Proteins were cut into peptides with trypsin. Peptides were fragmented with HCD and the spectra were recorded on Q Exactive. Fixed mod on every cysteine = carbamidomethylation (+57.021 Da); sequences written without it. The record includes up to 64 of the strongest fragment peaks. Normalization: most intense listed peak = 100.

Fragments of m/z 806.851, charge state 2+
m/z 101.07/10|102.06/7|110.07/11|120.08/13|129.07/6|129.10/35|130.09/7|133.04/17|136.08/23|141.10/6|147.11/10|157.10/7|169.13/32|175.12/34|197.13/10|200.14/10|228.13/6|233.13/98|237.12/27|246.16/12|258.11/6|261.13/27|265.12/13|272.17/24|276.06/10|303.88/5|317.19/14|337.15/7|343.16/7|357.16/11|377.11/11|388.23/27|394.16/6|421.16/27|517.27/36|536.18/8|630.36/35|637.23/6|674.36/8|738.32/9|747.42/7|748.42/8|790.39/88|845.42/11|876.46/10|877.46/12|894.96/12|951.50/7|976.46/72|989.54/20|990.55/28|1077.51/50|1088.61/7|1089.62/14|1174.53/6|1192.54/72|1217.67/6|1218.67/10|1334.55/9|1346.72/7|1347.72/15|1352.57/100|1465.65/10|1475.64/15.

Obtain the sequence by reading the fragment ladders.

The precursor at m/z 806.851, charge 2+, has a neutral mass of 1611.687 Da.

In the y series, reading runs from the C-terminus and begins at water plus a proton (19.018):
y1 175.12: +156.10 = R
y2 246.16: +71.04 = A
y3 317.19: +71.03 = A
y4 388.23: +71.04 = A
y5 517.27: +129.04 = E
y6 630.36: +113.09 = L/I
y7 790.39: +160.03 = C(+57.02)
y8 976.46: +186.07 = W
y9 1077.51: +101.05 = T
y10 1192.54: +115.03 = D
y11 1352.57: +160.03 = C(+57.02)
y12 1465.65: +113.08 = L/I
Last y -> MH+ (whole peptide): 147.04 = M(+15.99)

Take a proton (1.007) as the start and read the b series from the N-terminus:
b2 261.13: +260.12 = perhaps L/I + M(+15.99), or P + Y (order unknown)
b3 421.16: +160.03 = C(+57.02)
b4 536.18: +115.02 = D
b5 637.23: +101.05 = T

Spectrum assigned to M(+15.99)LCDTWCIEAAAR (calc. 1611.684 Da). These steps cannot tell L from I.

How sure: 0.99
Annotation:
immonium E 102.06
immonium C(cam) 133.04
y1 175.12
b2-CH4SO 197.13
a2 233.13
y2 246.16
b2 261.13
internal CD 276.06
y3 317.19
internal EAAA 343.16
b3-CH4SO 357.16
internal CDT 377.11
y4 388.23
b3 421.16
y5 517.27
b4 536.18
y6 630.36
b5 637.23
y7 790.39
y8 976.46
y9 1077.51
y10-H2O 1174.53
y10 1192.54
y11-H2O 1334.55
y11 1352.57
y12 1465.65